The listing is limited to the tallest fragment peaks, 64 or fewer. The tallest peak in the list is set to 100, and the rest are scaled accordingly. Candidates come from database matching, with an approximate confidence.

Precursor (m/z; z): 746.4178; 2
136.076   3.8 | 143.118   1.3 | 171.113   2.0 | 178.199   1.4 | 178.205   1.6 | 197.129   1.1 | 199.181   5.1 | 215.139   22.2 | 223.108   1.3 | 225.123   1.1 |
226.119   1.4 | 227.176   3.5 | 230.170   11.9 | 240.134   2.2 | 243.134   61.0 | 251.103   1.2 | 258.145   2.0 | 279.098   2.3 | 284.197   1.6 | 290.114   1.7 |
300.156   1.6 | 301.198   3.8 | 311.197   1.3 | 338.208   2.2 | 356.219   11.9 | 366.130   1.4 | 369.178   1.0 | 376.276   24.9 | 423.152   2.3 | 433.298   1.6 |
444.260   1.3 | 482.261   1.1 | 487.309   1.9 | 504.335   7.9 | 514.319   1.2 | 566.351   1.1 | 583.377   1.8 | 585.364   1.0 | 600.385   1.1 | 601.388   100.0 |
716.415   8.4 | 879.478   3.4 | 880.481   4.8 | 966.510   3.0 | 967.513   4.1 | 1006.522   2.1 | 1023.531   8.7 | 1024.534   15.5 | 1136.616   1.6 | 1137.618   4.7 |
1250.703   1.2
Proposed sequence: IELLGSYDPQK(tmt)
Match confidence: confident, 99%
Formula: C65[13C]4H111N14[15N]O21 | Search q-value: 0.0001 | Neutral mass: 1490.821 Da
Annotated peaks:
- Y immonium, 136.08
- internal-LG-CO, 143.12
- internal-LG, 171.11
- internal-LL-CO, 199.18
- a2, 215.14
- internal-SY-CO, 223.11
- b2-H2O, 225.12
- internal-PQ, 226.12
- internal-LL, 227.18
- whole tag, 230.17
- internal-LGS-H2O, 240.13
- b2, 243.13
- internal-SY, 251.10
- internal-LGS, 258.15
- internal-YD, 279.10
- internal-LLG, 284.20
- b3-H2O, 338.21
- b3, 356.22
- internal-SYD, 366.13
- y1, 376.28
- internal-GSYD, 423.15
- y2-NH3, 487.31
- y2, 504.34
- y3-H2O, 583.38
- y3, 601.39
- y4, 716.42
- y5, 879.48
- y6, 966.51
- y7, 1023.53
- y8, 1136.62

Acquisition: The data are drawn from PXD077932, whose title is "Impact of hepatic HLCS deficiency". The sample is from Mus musculus. Conditions of this sample: run type: fraction series; material: liver; genotype: Hlcs floxed; time: 24 h fasted; tmt mix: eGFP-injected control and iCre-injected Hlcs liver knockout; fraction: 15. The protein sample was treated with trypsin for digestion. Fragment spectra were generated by HCD and measured on Orbitrap Fusion Lumos.